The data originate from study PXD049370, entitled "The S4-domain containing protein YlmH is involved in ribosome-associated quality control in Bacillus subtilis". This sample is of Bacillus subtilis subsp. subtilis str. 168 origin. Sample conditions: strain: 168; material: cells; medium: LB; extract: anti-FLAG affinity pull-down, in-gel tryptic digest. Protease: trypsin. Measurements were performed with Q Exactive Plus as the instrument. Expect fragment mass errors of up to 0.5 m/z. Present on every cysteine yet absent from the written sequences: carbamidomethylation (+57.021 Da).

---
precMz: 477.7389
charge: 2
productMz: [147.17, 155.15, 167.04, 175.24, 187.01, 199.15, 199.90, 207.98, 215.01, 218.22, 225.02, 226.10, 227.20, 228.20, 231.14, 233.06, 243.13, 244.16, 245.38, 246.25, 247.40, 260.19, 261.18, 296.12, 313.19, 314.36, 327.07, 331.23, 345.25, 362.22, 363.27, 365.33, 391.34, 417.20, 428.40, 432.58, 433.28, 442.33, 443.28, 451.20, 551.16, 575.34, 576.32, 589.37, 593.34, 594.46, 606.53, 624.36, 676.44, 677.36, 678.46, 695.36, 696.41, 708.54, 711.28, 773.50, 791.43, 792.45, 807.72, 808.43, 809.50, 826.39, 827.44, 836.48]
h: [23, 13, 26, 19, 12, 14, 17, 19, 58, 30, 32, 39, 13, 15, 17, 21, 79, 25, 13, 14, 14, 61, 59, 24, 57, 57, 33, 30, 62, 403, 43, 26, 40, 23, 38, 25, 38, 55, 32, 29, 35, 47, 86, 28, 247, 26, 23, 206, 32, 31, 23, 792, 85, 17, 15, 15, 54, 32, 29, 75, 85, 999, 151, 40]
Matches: {"KMAFDTNK": "99%"}
PTMs: none
Chemical formula: C41H67N11O13S
Calculated monoisotopic mass: 953.4641 Da
Mass error: -0.8 ppm
Source protein: Methyl-accepting chemotaxis protein McpA (mcpA, P39214)
Taxon: Bacillus subtilis
Observed mass: 953.463 Da
Order taken from the database: F4-D5
Labelled peaks: 147.17 y1 | 260.19 b2 | 261.18 y2 | 313.19 b3-H2O | 331.23 b3 | 345.25 y3-NH3 | 362.22 y3 | 363.27 y3 iso1 | 575.34 b5-H2O | 576.32 b5-NH3 | 593.34 b5 | 594.46 b5 iso1 | 624.36 y5 | 676.44 b6-H2O | 695.36 y6 | 696.41 y6 iso1 | 791.43 b7-NH3 | 792.45 b7-NH3 iso1 | 809.50 y7-NH3 | 826.39 y7 | 827.44 y7 iso1